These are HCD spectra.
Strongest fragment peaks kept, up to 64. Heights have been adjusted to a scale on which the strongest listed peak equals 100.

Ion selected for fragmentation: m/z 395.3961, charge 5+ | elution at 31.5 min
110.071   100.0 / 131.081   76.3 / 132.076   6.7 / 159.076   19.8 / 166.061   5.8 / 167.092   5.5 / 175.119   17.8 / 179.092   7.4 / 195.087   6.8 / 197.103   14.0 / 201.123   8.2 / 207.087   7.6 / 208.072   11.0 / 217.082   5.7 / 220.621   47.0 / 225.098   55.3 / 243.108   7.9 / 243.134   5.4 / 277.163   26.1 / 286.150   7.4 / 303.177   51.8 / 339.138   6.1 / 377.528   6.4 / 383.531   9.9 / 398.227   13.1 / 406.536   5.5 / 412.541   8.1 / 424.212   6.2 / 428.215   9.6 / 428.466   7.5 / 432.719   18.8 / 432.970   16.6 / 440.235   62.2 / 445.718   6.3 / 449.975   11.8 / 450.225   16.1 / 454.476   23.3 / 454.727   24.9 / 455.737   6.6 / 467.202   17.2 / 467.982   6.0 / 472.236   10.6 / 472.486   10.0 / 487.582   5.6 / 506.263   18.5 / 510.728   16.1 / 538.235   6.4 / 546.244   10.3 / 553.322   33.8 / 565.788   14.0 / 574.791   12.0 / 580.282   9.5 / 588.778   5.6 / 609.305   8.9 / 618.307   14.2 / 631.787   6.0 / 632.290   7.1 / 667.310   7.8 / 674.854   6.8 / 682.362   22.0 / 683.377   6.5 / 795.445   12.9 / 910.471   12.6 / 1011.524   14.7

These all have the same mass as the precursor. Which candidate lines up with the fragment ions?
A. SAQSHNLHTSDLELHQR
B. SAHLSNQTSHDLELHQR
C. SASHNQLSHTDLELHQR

C, that is, SASHNQLSHTDLELHQR.

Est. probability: 99%
Peak assignments: imm. H 110.071; a2 131.081; b2 159.076; y1 175.119; internal SH-CO 197.103; internal LS 201.123; internal SH-H2O 207.087; internal TD 217.082; y3++ 220.621; internal SH 225.098; internal NQ 243.108; internal LE 243.134; y4++ 277.163; y2-NH3 286.150; y2 303.177; internal SHN 339.138; y9+++ 383.531; y6++ 398.227; y10+++ 412.541; y3 440.235; y7++ 455.737; internal SHNQ 467.202; y8++ 506.263; y4 553.322; y9-H2O++ 565.788; y9++ 574.791; y10-H2O++ 609.305; y10++ 618.307; y11++ 674.854; y5 682.362; y6 795.445; y7 910.471; y8 1011.524